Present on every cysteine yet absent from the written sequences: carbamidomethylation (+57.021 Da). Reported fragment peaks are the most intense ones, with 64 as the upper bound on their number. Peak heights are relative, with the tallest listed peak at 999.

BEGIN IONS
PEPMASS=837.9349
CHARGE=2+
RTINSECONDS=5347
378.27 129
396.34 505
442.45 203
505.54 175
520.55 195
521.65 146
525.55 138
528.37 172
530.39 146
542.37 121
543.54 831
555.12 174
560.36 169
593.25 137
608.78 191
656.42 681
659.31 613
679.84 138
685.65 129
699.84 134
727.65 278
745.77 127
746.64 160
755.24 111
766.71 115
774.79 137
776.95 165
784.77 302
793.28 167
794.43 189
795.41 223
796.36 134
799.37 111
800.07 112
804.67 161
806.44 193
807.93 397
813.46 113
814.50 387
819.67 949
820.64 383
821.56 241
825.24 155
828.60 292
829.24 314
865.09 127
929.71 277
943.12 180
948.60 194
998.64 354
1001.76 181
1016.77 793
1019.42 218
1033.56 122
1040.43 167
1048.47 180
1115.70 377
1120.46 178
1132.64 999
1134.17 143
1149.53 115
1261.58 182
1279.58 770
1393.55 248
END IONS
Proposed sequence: MLMALVSDSALFNTR[Label:13C(6)] [99%]
Modifications: a heavy SILAC label on R15
Chemical formula: C66[13C]6H121N19O22S2
Precursor error: -1.4 ppm
Intensity explained: 47%
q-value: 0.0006
From protein: Cytosolic phospholipase A2 (Pla2g4a, P47713)
Observed mass: 1673.855 Da
Fragment assignments: y3-H2O (378.27) | y3 (396.34) | b5-H2O (542.37) | y4 (543.54) | b5 (560.36) | y5 (656.42) | b6 (659.31) | y6 (727.65) | b7 (746.64) | y7 (814.50) | p-H2O++ (829.24) | y8 (929.71) | b9 (948.60) | y9 (1016.77) | b10 (1019.42) | y10 (1115.70) | b11 (1132.64) | b12-H2O (1261.58) | b12 (1279.58)

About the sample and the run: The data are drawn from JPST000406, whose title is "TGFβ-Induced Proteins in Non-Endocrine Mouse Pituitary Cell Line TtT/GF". The biological material was derived from Mus musculus. Recorded for this sample: strain: TtT/GF; material: cultured cells; silac mix: vehicle (light) and SB431542 TGFβ receptor I inhibitor (heavy); fraction: fraction 24. Enzymatic digestion was performed using trypsin. Acquisition was done on LTQ Orbitrap. Fragment tolerance: 0.5 m/z.